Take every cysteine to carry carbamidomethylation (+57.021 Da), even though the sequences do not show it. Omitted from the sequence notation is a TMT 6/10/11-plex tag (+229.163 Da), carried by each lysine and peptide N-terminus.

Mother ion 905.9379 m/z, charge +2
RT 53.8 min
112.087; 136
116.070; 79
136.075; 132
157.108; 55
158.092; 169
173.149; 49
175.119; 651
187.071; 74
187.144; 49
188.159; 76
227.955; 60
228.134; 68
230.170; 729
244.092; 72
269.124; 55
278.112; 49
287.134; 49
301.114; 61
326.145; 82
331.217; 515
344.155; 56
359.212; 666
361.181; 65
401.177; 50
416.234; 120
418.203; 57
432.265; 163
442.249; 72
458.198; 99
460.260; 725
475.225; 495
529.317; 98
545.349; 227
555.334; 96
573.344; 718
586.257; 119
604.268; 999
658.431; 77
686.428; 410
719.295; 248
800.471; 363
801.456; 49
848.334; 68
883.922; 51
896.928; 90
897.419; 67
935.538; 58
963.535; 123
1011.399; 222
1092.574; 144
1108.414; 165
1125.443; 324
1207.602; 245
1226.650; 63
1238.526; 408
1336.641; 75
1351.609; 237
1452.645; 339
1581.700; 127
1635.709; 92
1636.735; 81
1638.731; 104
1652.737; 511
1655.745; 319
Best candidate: ETIINYEDEGGGER 99%
PTMs: only the fixed ones
Molecular formula: C73[13C]4H120N19[15N]O30
Monoisotopic mass: 1809.8584 Da
Bond coverage: 12 of 13
From protein: DE-cadherin (shg, Q24298)
Residues: 1367-1380
Precursor neutral mass: 1809.861 Da
Ion assignments: y1 (175.119) | y3 (361.181) | y4 (418.203) | y5 (475.225) | y6 (604.268) | y7 (719.295) | y8 (848.334) | y9 (1011.399) | y10 (1125.443) | y11 (1238.526) | y12 (1351.609) | y13 (1452.645) | b1 (359.212) | b2 (460.260) | b3 (573.344) | b4 (686.428) | b5 (800.471) | b6 (963.535) | b7 (1092.574) | b8 (1207.602) | b9 (1336.641) | y1-H2O (157.108) | y1-NH3 (158.092) | y2-NH3 (287.134) | y3-NH3 (344.155) | y4-NH3 (401.177) | y5-NH3 (458.198) | y6-H2O (586.257) | y10-NH3 (1108.414) | b2-H2O (442.249) | b3-H2O (555.334) | a1 (331.217) | a2 (432.265) | a3 (545.349) | a4 (658.431) | a6 (935.538) | precursor-H2O++ (896.928) | precursor-NH3++ (897.419) | EG internal (187.071) | IN internal (228.134) | EGG internal (244.092) | NY internal (278.112) | EGGG internal (301.114) | Imm-R-NH3 (112.087) | Imm-Y (136.075) | intact tag (230.170)

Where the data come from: The sample is from Drosophila melanogaster. Recorded for this sample: material: embryos; time: 18-24 h after egg laying; extract: anti-HA immunoprecipitation; mixed conditions: BRWD3-HA IP and Oregon-R control IP, 3 replicates each. enzyme=trypsin. Tandem mass spectra were obtained on Orbitrap Fusion by means of HCD fragmentation.